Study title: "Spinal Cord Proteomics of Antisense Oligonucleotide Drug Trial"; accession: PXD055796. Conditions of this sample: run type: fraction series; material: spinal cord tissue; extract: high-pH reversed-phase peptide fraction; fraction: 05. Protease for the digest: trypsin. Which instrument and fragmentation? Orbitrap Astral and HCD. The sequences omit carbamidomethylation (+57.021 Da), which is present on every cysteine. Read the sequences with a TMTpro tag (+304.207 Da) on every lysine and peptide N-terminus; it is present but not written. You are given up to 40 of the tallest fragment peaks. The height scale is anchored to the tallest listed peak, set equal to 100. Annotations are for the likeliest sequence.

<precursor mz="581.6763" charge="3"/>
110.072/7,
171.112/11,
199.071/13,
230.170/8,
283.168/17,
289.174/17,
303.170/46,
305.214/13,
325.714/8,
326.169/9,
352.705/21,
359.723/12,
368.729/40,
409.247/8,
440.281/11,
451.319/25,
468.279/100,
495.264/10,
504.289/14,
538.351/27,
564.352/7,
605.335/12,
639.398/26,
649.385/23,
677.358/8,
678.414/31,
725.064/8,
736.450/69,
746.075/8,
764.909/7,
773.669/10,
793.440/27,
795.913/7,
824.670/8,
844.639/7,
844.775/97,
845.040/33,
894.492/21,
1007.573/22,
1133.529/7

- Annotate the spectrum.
  305.214 intact tag, 326.169 internal PID, 359.723 y4-H2O++, 368.729 y4++, 440.281 a1, 451.319 y1, 468.279 b1, 538.351 y2, 639.398 y3, 678.414 b3, 736.450 y4, 793.440 b4, 894.492 b5, 1007.573 b6

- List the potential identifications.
  YPIDTLPTSK
Probability correct: 0.99
Could also be: none close

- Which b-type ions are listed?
  b1, b3, b4, b5 and b6.

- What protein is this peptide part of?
  Lysocardiolipin acyltransferase 1 (LCLAT1, Q6UWP7), residues 288 to 297.

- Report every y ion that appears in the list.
  y1, y2, y3 and y4.